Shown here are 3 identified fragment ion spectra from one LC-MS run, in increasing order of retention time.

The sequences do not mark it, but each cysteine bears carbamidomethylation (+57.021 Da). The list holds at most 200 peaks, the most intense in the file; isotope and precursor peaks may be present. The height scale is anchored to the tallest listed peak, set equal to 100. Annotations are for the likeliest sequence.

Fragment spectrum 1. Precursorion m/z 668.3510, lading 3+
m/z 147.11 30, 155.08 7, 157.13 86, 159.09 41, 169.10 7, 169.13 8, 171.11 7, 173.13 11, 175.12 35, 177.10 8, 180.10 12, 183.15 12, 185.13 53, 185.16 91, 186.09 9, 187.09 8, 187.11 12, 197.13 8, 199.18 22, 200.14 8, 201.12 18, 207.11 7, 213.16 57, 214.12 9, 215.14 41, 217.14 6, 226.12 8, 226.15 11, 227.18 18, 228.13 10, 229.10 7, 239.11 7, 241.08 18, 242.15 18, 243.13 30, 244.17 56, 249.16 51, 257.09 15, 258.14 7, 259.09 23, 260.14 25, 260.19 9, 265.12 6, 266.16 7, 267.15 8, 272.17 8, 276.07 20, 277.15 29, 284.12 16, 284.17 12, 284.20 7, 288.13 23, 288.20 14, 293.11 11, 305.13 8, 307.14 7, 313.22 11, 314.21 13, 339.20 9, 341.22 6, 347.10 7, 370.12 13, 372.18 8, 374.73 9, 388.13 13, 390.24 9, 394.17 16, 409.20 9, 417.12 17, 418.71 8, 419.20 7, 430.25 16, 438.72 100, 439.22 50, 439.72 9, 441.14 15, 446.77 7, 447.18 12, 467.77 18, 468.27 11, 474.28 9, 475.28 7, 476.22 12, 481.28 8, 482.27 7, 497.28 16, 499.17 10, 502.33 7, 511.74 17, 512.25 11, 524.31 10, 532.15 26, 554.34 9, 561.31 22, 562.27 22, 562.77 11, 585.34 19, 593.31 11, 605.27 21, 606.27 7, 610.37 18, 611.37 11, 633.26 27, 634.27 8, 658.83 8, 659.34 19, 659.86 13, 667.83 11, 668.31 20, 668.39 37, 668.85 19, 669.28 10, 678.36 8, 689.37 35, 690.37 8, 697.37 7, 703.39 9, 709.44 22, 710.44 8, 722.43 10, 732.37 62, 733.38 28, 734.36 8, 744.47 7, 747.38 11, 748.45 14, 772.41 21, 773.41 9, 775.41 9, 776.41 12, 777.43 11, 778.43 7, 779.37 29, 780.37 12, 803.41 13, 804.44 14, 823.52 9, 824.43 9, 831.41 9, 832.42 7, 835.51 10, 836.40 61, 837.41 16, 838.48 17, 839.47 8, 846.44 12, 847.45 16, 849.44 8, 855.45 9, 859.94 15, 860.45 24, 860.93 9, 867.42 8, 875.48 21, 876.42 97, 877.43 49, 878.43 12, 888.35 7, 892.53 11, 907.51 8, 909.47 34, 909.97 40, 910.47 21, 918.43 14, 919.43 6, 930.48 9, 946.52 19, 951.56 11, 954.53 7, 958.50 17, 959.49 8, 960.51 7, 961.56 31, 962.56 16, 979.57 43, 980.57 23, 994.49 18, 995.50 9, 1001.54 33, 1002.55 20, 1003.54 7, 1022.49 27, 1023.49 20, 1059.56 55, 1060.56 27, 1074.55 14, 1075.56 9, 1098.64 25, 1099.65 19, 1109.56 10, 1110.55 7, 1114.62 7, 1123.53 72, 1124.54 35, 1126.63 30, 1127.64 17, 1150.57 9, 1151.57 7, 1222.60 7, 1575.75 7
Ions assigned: {"147.11": "y1", "157.13": "a2", "159.09": "immonium W", "185.13": "b2", "207.11": "y3-NH3++", "226.15": "y2-H2O", "242.15": "internal-ALG", "244.17": "y2", "258.14": "internal-LGS", "284.12": "internal-PGE", "284.20": "b3", "339.20": "internal-PALG", "430.25": "y3", "438.72": "y7++", "439.22": "y7++ 13C", "439.72": "y7++ 13C2", "446.77": "b9++", "447.18": "internal-PGEY", "481.28": "b10-H2O++", "554.34": "b5", "593.31": "y4", "633.26": "internal-PGEYW", "634.27": "internal-PGEYW 13C", "722.43": "b7", "779.37": "y6", "780.37": "y6 13C", "835.51": "b8", "859.94": "y15++", "876.42": "y7", "877.43": "y7 13C", "878.43": "y7 13C2", "892.53": "b9", "909.47": "y16++", "909.97": "y16++ 13C", "910.47": "y16++ 13C2", "961.56": "b10-H2O", "962.56": "b10-H2O 13C", "979.57": "b10", "980.57": "b10 13C", "1098.64": "a11", "1099.65": "a11 13C", "1126.63": "b11", "1127.64": "b11 13C"}
Matches:
- ALVNRPALGSFPGEYWPK selected as M+1	0.90
Organism: Psylliodes chrysocephalus
Order taken from the database: A1-L2, N4-R5, P6-A7, G13-E14

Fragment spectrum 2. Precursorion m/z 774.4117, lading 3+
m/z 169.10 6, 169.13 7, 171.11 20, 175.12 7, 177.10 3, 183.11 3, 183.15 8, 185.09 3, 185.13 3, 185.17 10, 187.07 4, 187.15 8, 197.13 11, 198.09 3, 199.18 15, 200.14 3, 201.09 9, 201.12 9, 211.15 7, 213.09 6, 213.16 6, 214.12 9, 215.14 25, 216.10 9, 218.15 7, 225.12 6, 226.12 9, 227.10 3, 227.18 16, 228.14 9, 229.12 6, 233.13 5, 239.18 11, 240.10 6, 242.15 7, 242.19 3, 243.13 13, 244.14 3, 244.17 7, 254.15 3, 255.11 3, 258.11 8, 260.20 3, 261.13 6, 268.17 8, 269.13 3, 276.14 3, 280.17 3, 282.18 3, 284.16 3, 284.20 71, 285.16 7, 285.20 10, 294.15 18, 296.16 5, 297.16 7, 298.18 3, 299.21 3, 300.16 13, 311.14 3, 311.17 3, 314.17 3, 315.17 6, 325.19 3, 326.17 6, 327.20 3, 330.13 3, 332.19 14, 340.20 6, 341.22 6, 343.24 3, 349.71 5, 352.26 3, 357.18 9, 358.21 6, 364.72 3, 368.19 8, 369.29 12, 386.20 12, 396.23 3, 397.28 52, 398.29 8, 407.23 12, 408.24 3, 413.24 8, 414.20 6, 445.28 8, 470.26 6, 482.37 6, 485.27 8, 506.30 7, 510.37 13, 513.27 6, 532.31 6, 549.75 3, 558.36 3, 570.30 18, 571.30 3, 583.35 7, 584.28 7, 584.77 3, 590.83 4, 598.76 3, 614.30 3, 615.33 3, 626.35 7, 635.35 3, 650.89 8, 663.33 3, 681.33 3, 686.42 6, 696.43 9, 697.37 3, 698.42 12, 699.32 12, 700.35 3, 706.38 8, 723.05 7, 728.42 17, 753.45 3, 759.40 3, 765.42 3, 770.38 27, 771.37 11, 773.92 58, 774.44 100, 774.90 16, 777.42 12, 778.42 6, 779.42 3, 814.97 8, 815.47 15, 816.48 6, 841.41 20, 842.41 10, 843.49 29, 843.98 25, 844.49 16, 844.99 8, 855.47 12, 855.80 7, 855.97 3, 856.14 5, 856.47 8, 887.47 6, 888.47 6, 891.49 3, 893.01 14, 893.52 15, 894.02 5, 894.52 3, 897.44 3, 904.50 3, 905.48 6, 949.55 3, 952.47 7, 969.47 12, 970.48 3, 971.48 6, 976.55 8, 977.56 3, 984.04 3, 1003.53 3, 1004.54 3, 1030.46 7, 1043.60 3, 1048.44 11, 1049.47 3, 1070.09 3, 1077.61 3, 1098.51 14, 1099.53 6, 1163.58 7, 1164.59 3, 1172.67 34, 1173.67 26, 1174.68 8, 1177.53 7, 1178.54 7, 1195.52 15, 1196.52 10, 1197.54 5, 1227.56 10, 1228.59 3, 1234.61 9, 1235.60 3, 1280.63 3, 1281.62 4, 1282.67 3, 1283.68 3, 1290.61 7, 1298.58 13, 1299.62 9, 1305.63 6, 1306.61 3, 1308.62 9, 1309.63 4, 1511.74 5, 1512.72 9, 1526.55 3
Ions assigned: {"171.11": "b2", "214.12": "internal-GGV", "228.14": "internal-IGG", "276.14": "y2-H2O", "284.20": "b3", "285.16": "internal-GGVA", "285.20": "b3 13C", "294.15": "y2", "300.16": "internal-IGE", "327.20": "internal-IGGV", "330.13": "internal-AEE", "343.24": "y3-CH4SO", "357.18": "internal-GEIG", "369.29": "a4", "397.28": "b4", "398.29": "b4 13C", "407.23": "y3", "408.24": "y3 13C", "413.24": "internal-LIGE", "482.37": "a5", "510.37": "b5", "549.75": "y9++", "570.30": "y4", "571.30": "y4 13C", "681.33": "y5-H2O", "696.43": "b7", "699.32": "y12++", "706.38": "y6-CH4SO", "770.38": "y6", "777.42": "y7-CH4SO", "778.42": "y7-CH4SO 13C", "841.41": "y7", "842.41": "y7 13C", "969.47": "y8", "1098.51": "y9", "1227.56": "y10", "1298.58": "y11"}
Matches:
- GIILIGEIGGVAEEQAAEYLM[+15.9949]K selected as M+1	0.99
Organism: Psylliodes chrysocephalus
Order taken from the database: G1-I2, G6-E7, I8-G10, A17-E18, M21-K22

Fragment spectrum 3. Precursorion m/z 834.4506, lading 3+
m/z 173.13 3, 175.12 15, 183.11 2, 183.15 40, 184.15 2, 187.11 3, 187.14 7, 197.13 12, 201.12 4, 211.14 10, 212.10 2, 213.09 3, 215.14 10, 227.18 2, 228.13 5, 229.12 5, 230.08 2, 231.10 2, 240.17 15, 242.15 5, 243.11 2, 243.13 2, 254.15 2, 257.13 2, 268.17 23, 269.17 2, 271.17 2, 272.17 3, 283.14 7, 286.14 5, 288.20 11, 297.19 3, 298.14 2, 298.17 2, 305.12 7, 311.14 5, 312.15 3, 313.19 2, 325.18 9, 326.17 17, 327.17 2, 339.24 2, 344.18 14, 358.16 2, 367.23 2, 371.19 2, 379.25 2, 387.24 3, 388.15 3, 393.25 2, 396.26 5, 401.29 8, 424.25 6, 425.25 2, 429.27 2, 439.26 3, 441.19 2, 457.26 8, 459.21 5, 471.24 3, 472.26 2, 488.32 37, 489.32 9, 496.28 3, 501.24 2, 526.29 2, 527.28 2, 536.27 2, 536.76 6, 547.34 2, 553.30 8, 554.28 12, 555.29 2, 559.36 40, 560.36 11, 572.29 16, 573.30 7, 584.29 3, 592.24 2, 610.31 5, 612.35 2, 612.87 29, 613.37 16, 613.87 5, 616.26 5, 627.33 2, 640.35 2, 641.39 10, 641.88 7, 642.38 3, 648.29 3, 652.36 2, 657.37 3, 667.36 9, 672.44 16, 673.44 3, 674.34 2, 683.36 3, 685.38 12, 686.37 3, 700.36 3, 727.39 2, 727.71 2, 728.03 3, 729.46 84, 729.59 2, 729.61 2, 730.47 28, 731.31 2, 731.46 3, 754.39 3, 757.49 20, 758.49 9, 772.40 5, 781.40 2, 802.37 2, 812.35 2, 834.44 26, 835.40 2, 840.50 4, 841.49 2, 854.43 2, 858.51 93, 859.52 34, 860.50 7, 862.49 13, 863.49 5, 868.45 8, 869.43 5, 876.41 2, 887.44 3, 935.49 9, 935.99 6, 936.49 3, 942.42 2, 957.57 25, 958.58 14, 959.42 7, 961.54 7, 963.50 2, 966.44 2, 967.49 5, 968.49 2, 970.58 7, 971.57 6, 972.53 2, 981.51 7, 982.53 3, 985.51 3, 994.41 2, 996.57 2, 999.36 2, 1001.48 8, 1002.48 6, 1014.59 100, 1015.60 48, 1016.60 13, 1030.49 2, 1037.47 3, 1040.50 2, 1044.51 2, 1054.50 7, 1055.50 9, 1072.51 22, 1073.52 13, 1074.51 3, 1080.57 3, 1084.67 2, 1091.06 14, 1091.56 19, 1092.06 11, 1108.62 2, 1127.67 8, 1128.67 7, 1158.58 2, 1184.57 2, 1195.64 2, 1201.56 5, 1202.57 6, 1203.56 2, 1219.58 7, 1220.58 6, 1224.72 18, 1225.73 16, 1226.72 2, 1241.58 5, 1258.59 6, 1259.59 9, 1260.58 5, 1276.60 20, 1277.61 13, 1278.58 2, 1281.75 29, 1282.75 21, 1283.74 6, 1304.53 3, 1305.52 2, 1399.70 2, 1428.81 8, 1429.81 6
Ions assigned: {"173.13": "internal-LS-CO", "175.12": "y1", "183.11": "internal-LS-H2O", "183.15": "internal-PI-CO", "184.15": "internal-PI-CO 13C", "187.14": "a2", "197.13": "b2-H2O", "201.12": "internal-LS", "211.14": "internal-PI", "213.09": "internal-TE-H2O", "215.14": "b2", "227.18": "internal-LL", "229.12": "internal-LD", "230.08": "internal-DN", "231.10": "internal-TE", "242.15": "internal-GLA", "243.13": "internal-EL", "268.17": "internal-GPI", "269.17": "internal-GPI 13C", "271.17": "y2-NH3", "286.14": "internal-GVE", "288.20": "y2", "325.18": "internal-GPIG", "326.17": "b3-H2O", "327.17": "b3-H2O 13C", "344.18": "b3", "358.16": "internal-ELD", "367.23": "internal-PIGV", "388.15": "internal-SDNA", "401.29": "y3", "429.27": "a4", "439.26": "b4-H2O", "457.26": "b4", "459.21": "internal-TELD", "471.24": "internal-ELDL", "488.32": "y4", "489.32": "y4 13C", "496.28": "internal-PIGVE", "553.30": "internal-PIGVEG", "554.28": "b5-H2O", "555.29": "b5-H2O 13C", "559.36": "y5", "560.36": "y5 13C", "572.29": "b5", "573.30": "b5 13C", "612.87": "y12++", "613.37": "y12++ 13C", "667.36": "b6-H2O", "672.44": "y6", "673.44": "y6 13C", "685.38": "b6", "729.46": "y7", "730.47": "y7 13C", "731.46": "y7 13C2", "858.51": "y8", "859.52": "y8 13C", "887.44": "b8", "957.57": "y9", "958.58": "y9 13C", "1001.48": "b9", "1002.48": "b9 13C", "1014.59": "y10", "1015.60": "y10 13C", "1016.60": "y10 13C2", "1044.51": "a10", "1054.50": "b10-H2O", "1055.50": "b10-H2O 13C", "1072.51": "b10", "1073.52": "b10 13C", "1127.67": "y11", "1128.67": "y11 13C", "1202.57": "b11-NH3", "1219.58": "b11", "1220.58": "b11 13C", "1224.72": "y12", "1225.73": "y12 13C", "1258.59": "b12-H2O", "1259.59": "b12-NH3", "1276.60": "b12", "1277.61": "b12 13C", "1281.75": "y13", "1282.75": "y13 13C", "1428.81": "y14", "1429.81": "y14 13C"}
Matches:
- LTELDLSDNAFGPIGVEGLASLLR selected as M+1	0.99
Organism: Psylliodes chrysocephalus
Order taken from the database: L1-T2, S7-D8

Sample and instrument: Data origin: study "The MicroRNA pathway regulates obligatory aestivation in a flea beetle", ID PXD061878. Taxonomy: Psylliodes chrysocephalus. Recorded for this sample: material: whole body, adult females (pool of 4). The proteins underwent trypsin digestion. MS/MS on Q Exactive, fragmentation by HCD.